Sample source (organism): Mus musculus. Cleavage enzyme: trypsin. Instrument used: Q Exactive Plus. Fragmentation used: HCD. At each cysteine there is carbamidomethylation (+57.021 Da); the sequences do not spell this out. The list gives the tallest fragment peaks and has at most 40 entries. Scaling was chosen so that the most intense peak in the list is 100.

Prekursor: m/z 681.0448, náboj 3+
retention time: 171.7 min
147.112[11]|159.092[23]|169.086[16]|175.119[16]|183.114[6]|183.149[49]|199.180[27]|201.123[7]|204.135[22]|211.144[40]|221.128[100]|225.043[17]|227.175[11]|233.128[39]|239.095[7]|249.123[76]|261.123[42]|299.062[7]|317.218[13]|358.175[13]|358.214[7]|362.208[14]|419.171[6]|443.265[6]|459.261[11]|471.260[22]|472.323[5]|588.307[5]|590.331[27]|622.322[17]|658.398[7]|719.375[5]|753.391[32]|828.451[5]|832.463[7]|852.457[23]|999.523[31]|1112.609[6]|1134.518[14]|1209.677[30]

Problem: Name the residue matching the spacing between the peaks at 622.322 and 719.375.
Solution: It works out to 97.053, which fits proline (P) (residue mass 97.053).

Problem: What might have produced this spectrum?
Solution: TFIPYPLPLFVYSWIGK
Assignment confidence: 99%

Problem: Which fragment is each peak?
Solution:
147.112 → y1
159.092 → imm W
183.149 → internal IP-CO
204.135 → y2
211.144 → internal IP
221.128 → a2
233.128 → internal PY-CO
249.123 → b2
261.123 → internal PY
317.218 → y3
358.175 → internal PYP
358.214 → internal FIP
362.208 → b3
459.261 → b4
471.260 → internal IPYP
590.331 → y5
622.322 → b5
719.375 → b6
753.391 → y6
832.463 → b7
852.457 → y7
999.523 → y8
1112.609 → y9
1209.677 → y10

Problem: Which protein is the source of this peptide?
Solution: NADH dehydrogenase [ubiquinone] 1 alpha subcomplex subunit 9, mitochondrial (Ndufa9, Q9DC69), residues 287 to 303.

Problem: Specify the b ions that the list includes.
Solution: b2, b3, b4, b5, b6 and b7.

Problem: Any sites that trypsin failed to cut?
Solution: None were missed.

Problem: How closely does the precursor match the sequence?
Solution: Expected m/z 681.0448; deviation +0.1 ppm.